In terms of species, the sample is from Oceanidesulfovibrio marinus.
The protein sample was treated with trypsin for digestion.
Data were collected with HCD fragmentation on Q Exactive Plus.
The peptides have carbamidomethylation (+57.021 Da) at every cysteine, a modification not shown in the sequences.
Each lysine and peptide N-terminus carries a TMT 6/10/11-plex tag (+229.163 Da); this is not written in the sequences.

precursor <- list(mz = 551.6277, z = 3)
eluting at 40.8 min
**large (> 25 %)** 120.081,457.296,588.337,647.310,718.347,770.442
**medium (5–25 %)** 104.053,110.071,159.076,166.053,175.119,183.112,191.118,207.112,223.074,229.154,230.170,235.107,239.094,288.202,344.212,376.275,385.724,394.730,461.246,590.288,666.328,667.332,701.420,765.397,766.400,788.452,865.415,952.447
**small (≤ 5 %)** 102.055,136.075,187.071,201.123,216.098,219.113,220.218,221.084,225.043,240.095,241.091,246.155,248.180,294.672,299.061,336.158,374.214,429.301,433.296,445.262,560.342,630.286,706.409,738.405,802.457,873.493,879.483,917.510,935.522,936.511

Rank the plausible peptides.
  NLMISFAGESQAR (confidence 0.99)

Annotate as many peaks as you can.
imm. E 102.055
imm. M 104.053
imm. F 120.081
internal GE-CO 159.076
y1 175.119
internal IS-H2O 183.112
internal GE 187.071
internal FA-CO 191.118
internal IS 201.123
internal SF-CO 207.112
internal SQ 216.098
internal FA 219.113
whole tag 230.170
internal SF 235.107
y2 246.155
b1 344.212
y3 374.214
a2 429.301
b2 457.296
y4 461.246
a3 560.342
b3 588.337
y5 590.288
y6-NH3 630.286
y6 647.310
b4 701.420
y7 718.347
b5-H2O 770.442
b5 788.452
y8 865.415
b6-H2O 917.510
b6 935.522
y9 952.447

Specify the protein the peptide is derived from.
Rubrerythrin (DQK91_18450, A0A6P1ZBI9), residues 15 to 27.

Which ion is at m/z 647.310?
m/z 647.310 is identified as y6, representing the last 6 residues (GESQAR), charge 1+.